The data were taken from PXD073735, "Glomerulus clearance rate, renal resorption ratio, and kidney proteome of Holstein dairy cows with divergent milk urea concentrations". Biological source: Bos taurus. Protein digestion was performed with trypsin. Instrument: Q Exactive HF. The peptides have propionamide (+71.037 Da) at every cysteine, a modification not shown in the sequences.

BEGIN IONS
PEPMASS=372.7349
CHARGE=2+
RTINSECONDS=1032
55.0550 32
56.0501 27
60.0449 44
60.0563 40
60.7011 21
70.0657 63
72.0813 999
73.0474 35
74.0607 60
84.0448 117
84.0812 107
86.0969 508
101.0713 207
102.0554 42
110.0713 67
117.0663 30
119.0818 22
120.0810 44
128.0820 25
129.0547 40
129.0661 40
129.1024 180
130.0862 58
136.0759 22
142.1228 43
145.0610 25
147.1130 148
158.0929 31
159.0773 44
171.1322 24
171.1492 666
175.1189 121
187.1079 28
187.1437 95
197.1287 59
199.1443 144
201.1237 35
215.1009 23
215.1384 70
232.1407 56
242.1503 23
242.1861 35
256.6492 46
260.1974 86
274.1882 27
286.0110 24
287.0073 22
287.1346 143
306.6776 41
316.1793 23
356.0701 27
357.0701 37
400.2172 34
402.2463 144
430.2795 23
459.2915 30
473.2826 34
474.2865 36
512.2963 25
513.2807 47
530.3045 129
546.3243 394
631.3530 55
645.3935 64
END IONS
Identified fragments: imm V at 72.0813, a2 at 171.1492, imm L/I at 86.0969, y5 at 546.3243, imm Q at 101.0713, y1-H2O at 129.1024, y1 at 147.1130, b2 at 199.1443, internal SAQ at 287.1346, imm Q-NH3 at 84.0448, imm K-NH3 at 84.0812, y2 at 260.1974, y6 at 645.3935, y1-NH3 at 130.0862, internal SA at 159.0773, imm S at 60.0449, y2-H2O at 242.1861, internal SAQI at 400.2172, y4 at 459.2915, internal VS at 187.1079, internal QI at 242.1503
ID: VVSAQIK (near certain)
Mods: none | Formula: C33H61N9O10 | Monoisotopic mass: 743.4541 Da | Precursor mass error: +1.5 ppm | Intensity explained: 68% | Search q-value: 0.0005 | Observed mass: 743.455 Da | Order not fixed by the main ion series: A4-Q5